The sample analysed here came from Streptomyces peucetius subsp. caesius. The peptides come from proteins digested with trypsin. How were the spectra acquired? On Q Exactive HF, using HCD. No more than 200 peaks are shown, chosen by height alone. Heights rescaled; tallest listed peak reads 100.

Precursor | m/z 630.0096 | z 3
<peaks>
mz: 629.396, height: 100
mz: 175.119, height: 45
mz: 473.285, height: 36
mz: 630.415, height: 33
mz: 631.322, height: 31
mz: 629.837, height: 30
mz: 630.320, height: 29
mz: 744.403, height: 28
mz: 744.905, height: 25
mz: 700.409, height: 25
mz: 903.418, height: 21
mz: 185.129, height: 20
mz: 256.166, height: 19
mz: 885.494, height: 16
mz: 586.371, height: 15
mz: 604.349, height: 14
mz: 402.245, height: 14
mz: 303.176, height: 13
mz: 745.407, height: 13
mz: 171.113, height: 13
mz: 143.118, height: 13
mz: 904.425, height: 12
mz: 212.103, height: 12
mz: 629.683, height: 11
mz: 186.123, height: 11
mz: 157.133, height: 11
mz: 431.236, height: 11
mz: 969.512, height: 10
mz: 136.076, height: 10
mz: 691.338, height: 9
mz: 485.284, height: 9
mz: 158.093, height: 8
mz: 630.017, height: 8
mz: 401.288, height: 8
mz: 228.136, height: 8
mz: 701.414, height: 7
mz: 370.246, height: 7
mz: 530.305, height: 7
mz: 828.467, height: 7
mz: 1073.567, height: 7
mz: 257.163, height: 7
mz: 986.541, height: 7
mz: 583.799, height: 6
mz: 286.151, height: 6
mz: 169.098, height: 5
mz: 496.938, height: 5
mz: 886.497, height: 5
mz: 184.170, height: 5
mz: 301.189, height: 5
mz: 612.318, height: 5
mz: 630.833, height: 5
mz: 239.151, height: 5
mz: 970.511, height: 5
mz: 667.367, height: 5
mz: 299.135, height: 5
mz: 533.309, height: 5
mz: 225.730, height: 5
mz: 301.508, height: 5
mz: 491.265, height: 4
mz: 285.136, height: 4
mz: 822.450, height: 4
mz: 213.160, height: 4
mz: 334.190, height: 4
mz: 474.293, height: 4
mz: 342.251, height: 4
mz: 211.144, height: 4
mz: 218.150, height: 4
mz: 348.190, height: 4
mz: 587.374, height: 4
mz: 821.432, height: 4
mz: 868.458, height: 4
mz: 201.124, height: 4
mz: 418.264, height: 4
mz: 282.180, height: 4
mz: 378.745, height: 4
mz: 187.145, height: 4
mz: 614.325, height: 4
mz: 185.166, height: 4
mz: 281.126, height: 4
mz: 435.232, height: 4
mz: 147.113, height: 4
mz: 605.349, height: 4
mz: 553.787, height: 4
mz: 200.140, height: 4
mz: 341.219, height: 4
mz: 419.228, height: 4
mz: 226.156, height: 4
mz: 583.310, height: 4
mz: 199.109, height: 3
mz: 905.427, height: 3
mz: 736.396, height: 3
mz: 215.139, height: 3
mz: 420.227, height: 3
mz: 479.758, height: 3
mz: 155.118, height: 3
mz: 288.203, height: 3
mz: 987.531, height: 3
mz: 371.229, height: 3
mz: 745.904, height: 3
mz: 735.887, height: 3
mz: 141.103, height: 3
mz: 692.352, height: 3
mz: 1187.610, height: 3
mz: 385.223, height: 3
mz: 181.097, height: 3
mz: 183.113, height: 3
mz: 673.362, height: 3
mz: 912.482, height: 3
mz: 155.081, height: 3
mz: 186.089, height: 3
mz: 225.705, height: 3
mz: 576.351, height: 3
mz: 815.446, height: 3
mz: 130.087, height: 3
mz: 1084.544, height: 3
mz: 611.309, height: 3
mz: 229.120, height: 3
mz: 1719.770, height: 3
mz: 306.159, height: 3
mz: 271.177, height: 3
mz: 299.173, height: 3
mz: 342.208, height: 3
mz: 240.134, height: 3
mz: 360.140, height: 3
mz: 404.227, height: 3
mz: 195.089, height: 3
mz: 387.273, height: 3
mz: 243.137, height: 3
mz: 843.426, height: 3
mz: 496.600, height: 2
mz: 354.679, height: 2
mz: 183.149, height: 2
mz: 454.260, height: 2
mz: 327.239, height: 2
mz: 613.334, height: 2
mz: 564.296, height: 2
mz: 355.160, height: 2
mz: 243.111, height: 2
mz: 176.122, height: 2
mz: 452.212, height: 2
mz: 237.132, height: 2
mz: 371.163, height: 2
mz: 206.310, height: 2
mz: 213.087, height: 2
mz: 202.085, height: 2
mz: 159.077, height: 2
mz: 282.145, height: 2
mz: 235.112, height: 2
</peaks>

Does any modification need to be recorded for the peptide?
No modifications to list.

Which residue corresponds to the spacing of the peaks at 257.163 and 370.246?
The separation is 113.083, consistent with leucine or isoleucine (L/I) at residue mass 113.084.

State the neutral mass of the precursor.
1887.007 Da. Working: subtract the proton mass 1.00728 from the m/z, then multiply by 3.

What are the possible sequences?
GKAIYAPNSTGQNLAVQR, probability 99%

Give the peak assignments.
175.12  y1
303.18  y2
402.25  y3
473.29  y4
586.37  y5
700.41  y6
828.47  y7
885.49  y8
986.54  y9
1073.57  y10
1187.61  y11
186.12  b2
257.16  b3
370.25  b4
533.31  b5
604.35  b6
815.45  b8
158.09  y1-NH3
286.15  y2-NH3
385.22  y3-NH3
868.46  y8-NH3
969.51  y9-NH3
843.43  y16-NH3 2+
169.10  b2-NH3
239.15  b3-H2O
240.13  b3-NH3
342.25  a4
576.35  a6
143.12  int. AV-CO
157.13  int. AI-CO
159.08  int. TG
171.11  int. AV
185.13  int. AI
186.09  int. GQ
200.14  int. KA
212.10  int. PN
228.14  int. NL
243.11  int. QN
281.13  int. PNS-H2O
299.14  int. PNS
299.17  int. NLA
348.19  int. AIY
419.23  int. AIYA
136.08  immonium Y
176.12  y1 isotope
474.29  y4 isotope
587.37  y5 isotope
605.35  b6 isotope
701.41  y6 isotope
886.50  y8 isotope
970.51  y9-NH3 isotope

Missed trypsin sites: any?
Yes, 1; the enzyme did not cut after K2.

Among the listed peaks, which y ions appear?
y1, y2, y3, y4, y5, y6, y7, y8, y9, y10 and y11.

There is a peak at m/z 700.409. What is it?
For m/z 700.409, the assignment is y6: the last 6 residues (NLAVQR), charge 1+.

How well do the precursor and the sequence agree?
Error +5.7 ppm vs. calculated m/z 630.0060.